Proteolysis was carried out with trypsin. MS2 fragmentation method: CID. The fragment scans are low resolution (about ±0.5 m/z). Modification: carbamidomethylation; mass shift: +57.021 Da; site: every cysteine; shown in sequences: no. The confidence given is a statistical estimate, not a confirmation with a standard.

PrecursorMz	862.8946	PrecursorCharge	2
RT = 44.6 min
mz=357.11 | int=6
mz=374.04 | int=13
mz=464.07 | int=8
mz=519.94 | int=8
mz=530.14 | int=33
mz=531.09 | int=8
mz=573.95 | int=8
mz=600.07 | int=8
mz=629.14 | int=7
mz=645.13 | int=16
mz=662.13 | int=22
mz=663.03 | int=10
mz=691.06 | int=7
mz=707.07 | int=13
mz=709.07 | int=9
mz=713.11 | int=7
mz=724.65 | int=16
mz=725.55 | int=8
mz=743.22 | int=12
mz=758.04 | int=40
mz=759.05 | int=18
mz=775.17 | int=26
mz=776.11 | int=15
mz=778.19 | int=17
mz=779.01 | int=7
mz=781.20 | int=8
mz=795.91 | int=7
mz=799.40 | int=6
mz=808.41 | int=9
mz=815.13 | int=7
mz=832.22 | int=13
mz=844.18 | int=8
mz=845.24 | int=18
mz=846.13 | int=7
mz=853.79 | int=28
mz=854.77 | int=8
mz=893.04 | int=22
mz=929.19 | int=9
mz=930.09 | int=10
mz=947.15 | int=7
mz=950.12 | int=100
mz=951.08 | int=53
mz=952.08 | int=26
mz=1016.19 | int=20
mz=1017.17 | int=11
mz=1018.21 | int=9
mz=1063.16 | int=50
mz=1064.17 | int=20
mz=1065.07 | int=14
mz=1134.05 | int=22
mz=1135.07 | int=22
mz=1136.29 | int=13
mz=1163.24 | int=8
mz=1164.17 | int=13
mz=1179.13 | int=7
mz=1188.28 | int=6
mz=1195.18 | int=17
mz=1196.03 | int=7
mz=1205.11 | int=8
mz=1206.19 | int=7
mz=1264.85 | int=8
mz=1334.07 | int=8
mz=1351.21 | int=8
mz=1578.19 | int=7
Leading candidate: DGQCTFSADNVGVQVK - high, 90%
Modifications: only the fixed ones
Theoretical neutral mass: 1723.7835 Da
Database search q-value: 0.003
Residues whose order the peaks leave open: D1-T5, A8-D9, G12-V13, Q14-K16
Assigned peaks: 530.14 (y(5)), 853.79 (parent-18^2), 1016.19 (y(10)), 778.19 (b(7)-18), 1195.18 (b(11)), 374.04 (y(3)), 743.22 (y(7)), 1017.17 (y(10) iso1), 709.07 (b(6)), 929.19 (y(9)), 531.09 (y(5) iso1), 1163.24 (y(11)), 1351.21 (b(13)), 795.91 (b(7)), 691.06 (b(6)-18), 629.14 (y(6)), 1196.03 (b(11) iso1), 357.11 (y(3)-17)